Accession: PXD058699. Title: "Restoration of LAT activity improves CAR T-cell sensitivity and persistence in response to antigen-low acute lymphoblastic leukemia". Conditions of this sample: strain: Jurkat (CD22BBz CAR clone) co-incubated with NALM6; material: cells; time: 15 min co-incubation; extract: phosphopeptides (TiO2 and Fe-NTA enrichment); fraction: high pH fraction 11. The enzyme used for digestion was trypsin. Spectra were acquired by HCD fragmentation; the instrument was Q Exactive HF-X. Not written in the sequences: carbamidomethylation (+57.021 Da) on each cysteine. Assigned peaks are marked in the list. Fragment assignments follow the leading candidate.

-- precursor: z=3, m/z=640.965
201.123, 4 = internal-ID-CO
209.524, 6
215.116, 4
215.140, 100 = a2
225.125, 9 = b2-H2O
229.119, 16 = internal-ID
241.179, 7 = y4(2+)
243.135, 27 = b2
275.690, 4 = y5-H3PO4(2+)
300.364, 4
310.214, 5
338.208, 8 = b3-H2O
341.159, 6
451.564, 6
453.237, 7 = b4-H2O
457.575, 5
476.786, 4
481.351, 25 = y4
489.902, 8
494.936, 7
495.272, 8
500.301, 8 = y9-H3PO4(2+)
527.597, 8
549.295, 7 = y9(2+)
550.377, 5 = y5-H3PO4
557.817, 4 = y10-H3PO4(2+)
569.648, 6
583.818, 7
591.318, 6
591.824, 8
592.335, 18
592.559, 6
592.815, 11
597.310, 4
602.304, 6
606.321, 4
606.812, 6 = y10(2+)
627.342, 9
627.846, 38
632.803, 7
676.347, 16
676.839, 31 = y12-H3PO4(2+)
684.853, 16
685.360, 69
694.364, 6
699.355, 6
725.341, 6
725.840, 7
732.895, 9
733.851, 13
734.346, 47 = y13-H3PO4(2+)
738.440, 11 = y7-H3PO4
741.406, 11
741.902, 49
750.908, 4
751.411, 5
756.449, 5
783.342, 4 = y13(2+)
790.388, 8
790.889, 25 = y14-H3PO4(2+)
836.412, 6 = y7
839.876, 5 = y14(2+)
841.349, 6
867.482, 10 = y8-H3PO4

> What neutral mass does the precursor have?
Take the m/z, subtract 1.00728, multiply what remains by 3, and you get 1919.873 Da.

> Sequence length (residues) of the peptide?
Its length is 16 residues.

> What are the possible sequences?
EIIDAS[+79.9663]DK[+4.0251]EGMS[+79.9663]PAK[+4.0251]R[+6.0201], confident

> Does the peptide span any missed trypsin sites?
None were missed.

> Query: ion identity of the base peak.
Ion: a2. m/z: 215.140. Corresponds to the first 2 residues (EI), charge 1+, minus CO.

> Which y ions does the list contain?
y4, y7, y9, y10, y13 and y14.

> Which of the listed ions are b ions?
b2.